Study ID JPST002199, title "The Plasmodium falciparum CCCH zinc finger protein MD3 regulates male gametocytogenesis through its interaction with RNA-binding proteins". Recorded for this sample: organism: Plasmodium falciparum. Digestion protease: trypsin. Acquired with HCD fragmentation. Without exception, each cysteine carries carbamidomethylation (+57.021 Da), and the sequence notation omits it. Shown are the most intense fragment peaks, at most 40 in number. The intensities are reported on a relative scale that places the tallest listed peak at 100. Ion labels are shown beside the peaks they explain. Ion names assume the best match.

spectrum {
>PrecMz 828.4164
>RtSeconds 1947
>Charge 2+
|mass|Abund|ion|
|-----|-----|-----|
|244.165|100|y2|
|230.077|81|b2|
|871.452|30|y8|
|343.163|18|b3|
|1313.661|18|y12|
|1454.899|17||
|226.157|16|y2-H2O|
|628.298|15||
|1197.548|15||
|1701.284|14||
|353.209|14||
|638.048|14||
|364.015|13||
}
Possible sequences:
1. DNITNNILDDNAVPK	90%
Chemical formula: C69H114N20O27
Precursor error: +1.2 ppm
Share of listed intensity explained: 72%
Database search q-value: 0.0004
Measured neutral mass: 1654.818 Da
Residues whose order the peaks leave open: D1-N2, T4-I7, L8-V13, P14-K15